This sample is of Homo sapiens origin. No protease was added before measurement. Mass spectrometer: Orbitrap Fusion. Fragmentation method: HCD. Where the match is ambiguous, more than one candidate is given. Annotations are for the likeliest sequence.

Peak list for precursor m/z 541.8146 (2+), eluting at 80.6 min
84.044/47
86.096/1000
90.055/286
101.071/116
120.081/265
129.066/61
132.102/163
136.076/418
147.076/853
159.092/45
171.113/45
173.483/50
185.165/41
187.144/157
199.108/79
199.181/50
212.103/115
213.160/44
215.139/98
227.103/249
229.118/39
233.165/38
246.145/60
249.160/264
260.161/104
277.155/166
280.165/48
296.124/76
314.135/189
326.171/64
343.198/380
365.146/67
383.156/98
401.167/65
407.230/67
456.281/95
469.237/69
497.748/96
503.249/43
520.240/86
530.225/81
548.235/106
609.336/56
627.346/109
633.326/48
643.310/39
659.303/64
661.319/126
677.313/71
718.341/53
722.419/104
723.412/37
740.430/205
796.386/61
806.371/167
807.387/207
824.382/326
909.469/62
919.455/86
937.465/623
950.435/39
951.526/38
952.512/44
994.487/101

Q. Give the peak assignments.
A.
mz,ion
84.044,imm(Q-NH3)
86.096,imm(L/I)
101.071,imm(Q)
132.102,y1
187.144,a2
215.139,b2
229.118,y2-NH3
246.145,y2
326.171,y3-NH3
343.198,y3
456.281,y4
609.336,b7-H2O
627.346,b7
722.419,b8-H2O
740.430,b8
951.526,b10

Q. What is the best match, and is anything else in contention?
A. TIAQGGVLPNI
Certainty: 0.99
Apparently also in the isolation window: YLPESSFIGA, 2+, precursor 542.27. Ions: y1 90.055, y2 147.076, y3 260.161, b2 277.155, y4 407.230, b4 503.249, b6 677.313, y8 807.387, b7 824.382, b8 937.465, b9 994.487